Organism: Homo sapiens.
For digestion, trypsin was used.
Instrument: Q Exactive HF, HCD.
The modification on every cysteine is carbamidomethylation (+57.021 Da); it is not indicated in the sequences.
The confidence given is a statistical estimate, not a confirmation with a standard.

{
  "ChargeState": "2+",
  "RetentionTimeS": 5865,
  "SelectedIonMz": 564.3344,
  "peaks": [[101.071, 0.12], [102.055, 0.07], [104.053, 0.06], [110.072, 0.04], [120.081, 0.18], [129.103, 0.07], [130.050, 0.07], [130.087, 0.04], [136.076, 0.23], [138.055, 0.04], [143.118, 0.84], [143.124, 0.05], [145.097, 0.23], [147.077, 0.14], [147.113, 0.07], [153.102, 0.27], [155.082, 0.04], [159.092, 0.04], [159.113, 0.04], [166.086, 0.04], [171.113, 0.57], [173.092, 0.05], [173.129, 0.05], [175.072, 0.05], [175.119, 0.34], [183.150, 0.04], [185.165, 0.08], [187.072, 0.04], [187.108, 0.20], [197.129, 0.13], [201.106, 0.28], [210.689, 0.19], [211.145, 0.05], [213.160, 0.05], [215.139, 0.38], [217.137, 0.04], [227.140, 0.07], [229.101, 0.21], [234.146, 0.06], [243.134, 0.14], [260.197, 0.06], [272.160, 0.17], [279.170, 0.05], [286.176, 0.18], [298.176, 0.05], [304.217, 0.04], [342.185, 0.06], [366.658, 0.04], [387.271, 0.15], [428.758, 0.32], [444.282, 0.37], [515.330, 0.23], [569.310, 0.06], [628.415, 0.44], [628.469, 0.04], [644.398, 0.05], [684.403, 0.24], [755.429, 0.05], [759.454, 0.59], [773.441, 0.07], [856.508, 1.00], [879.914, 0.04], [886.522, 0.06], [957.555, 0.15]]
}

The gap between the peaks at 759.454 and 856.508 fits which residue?
Observed 97.054, residue mass 97.053, matched to proline (P).

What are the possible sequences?
GITPMLQVIR
Confidence: confident, 99%

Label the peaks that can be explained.
imm Q 101.071, imm M 104.053, a2 143.118, b2-18 153.102, b2 171.113, y1 175.119, int(VI-28) 185.165, int(IT-18) 197.129, int(PM-28) 201.106, int(VI) 213.160, int(IT) 215.139, int(PM) 229.101, b3 272.160, int(PML) 342.185, y3 387.271, y7^2 428.758, y4 515.330, int(PMLQV) 569.310, y5 628.415, y6 759.454, y7 856.508, y8 957.555

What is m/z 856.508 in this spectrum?
m/z 856.508 is labelled y7, which refers to the last 7 residues (PMLQVIR), charge 1+.

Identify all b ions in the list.
b2 and b3.

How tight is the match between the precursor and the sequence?
From the calculated m/z, 564.3339, an error of +0.9 ppm follows.